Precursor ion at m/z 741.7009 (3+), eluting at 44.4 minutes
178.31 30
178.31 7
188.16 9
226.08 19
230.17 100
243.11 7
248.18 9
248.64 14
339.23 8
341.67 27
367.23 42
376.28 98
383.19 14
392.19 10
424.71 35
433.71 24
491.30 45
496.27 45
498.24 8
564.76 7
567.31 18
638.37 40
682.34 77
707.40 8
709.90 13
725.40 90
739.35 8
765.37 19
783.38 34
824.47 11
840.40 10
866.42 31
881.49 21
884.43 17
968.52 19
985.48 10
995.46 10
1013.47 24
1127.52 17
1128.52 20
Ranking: {"[+229.1629]-HEADTTENQSGVSFDK[+229.1629]": "99%"}
Chemical formula: C88[13C]8H149N23[15N]2O35
Error: -2.2 ppm
Explained intensity: 86%
Backbone bonds with an ion: 15 of 15
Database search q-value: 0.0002
Protein: Sodium/potassium-transporting ATPase subunit alpha-1 (Atp1a1, Q8VDN2)
Residues: 398-413
Precursor neutral mass: 2222.081 Da
Order taken from the database: none
Peak labels: {"intact tag": 230.17, "y1": 376.28, "y4": 725.40, "b4": 682.34, "y2": 491.30, "b2": 496.27, "b1": 367.23, "y3": 638.37, "b5": 783.38, "b6-H2O": 866.42, "b4++": 341.67, "b7": 1013.47, "b6-H2O++": 433.71, "y6": 881.49, "b8 isotope": 1128.52, "b5-H2O": 765.37, "y7": 968.52, "b3": 567.31, "b6": 884.43, "b8": 1127.52, "b2++": 248.64, "b5-H2O++": 383.19, "y5": 824.47, "a7": 985.48, "b5++": 392.19, "b7-H2O": 995.46, "a1": 339.23, "b7-H2O++": 498.24, "y4-H2O": 707.40, "int. NQ": 243.11}

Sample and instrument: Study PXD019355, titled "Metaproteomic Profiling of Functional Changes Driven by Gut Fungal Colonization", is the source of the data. The sample was sourced from Mus musculus. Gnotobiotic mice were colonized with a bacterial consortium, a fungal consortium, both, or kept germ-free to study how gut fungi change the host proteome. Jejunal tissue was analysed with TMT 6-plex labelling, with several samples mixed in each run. Sample conditions: material: jejunal tissue. Proteins were proteolysed with trypsin. MS/MS on Orbitrap Fusion Lumos, fragmentation by HCD.